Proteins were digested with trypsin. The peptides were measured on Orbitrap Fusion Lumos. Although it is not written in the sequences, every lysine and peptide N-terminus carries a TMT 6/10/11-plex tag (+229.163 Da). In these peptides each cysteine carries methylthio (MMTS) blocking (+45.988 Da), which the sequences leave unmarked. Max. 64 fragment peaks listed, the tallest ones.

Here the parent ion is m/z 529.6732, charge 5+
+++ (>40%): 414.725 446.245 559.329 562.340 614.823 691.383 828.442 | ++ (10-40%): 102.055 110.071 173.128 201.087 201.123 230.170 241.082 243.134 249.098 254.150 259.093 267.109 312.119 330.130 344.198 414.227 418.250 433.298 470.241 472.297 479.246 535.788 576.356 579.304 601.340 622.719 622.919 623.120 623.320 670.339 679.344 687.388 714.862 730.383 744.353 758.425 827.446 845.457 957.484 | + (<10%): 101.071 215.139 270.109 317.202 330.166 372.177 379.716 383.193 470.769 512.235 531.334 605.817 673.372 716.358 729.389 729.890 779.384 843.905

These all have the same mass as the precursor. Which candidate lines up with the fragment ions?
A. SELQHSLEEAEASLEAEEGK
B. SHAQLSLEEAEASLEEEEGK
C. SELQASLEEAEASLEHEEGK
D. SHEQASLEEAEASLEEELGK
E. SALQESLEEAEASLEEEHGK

The answer is C, SELQASLEEAEASLEHEEGK.

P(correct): 0.99
What each peak is: y2 at 433.298; y3 at 562.340; y4 at 691.383; y5 at 828.442; y5++ at 414.725; y6 at 957.484; y6++ at 479.246; y7++ at 535.788; y8++ at 579.304; y9++ at 614.823; y10++ at 679.344; y11++ at 714.862; y12++ at 779.384; y13++ at 843.905; b1 at 317.202; b2 at 446.245; b3 at 559.329; b4 at 687.388; b5 at 758.425; b6 at 845.457; y4-H2O at 673.372; y6-H2O++ at 470.241; y9-H2O++ at 605.817; y10-H2O++ at 670.339; b6-H2O at 827.446; a2 at 418.250; a3 at 531.334; SL-CO internal at 173.128; EA internal at 201.087; SL internal at 201.123; EL-CO internal at 215.139; EE-H2O internal at 241.082; EL internal at 243.134; EH-H2O internal at 249.098; EE internal at 259.093; EH internal at 267.109; EEA-H2O internal at 312.119; EEA internal at 330.130; SLE internal at 330.166; LEE internal at 372.177; Imm-Q at 101.071; Imm-E at 102.055; Imm-H at 110.071; whole tag at 230.170